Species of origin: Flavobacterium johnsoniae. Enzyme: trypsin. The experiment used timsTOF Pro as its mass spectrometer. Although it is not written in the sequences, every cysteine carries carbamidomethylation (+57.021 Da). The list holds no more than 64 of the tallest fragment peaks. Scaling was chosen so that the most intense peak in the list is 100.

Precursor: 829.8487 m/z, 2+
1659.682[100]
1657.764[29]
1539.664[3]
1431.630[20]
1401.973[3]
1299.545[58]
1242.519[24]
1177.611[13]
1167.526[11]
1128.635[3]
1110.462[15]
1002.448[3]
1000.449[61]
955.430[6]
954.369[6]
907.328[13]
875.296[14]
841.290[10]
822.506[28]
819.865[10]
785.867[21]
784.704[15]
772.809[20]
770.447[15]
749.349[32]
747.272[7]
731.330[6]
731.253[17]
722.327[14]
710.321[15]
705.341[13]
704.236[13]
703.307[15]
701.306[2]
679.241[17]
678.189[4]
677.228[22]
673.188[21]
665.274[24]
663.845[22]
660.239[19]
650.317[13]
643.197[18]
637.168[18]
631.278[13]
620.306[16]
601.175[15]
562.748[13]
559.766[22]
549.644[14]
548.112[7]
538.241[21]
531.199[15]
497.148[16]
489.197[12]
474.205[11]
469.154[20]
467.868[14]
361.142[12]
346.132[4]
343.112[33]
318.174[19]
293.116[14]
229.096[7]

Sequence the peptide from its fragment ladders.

Neutral mass 1657.683 Da (precursor m/z 829.8487, 2+).

The y series is read from the C-terminus and starts from water plus a proton (19.018):
y 620.306: +601.288 = a stretch of undetermined residues
y 749.349: +129.043 = E
y 1242.519: +493.170 = a stretch of undetermined residues
y 1299.545: +57.026 = G
Going from the last y ion to the whole peptide (MH+): 359.15 = a stretch of undetermined residues

b-ion ladder, read starting at the N-terminus, from a single proton (1.007):
b2 229.096: +228.089 = a gap consistent with M + P, or N + N
b 531.199: +302.103 = a stretch of undetermined residues
b 660.239: +129.040 = E
b 747.272: +87.033 = S

From b 229.096, y 1299.545 and the neutral mass: 131.06 = M
From b 531.199, y 1242.519 and the neutral mass: 114.02 = N
From b 747.272, y 749.349 and the neutral mass: 163.08 = Y

Partial sequence: {228.089}MGNESYE{601.288}.

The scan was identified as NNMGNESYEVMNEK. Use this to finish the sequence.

228.089: NN, 228.086 by calculation
601.288: VMNEK, 601.289 by calculation
The whole peptide comes to 1657.671 Da, against 1657.683 measured.

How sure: 0.99
Annotated peaks:
- 620.306: y5
- 749.349: y6
- 1242.519: y10
- 1299.545: y11
- 772.809: y13^2
- 229.096: b2
- 531.199: b5
- 660.239: b6
- 747.272: b7
- 731.330: y6-H2O
- 1110.462: y9-H2O
- 343.112: b3-NH3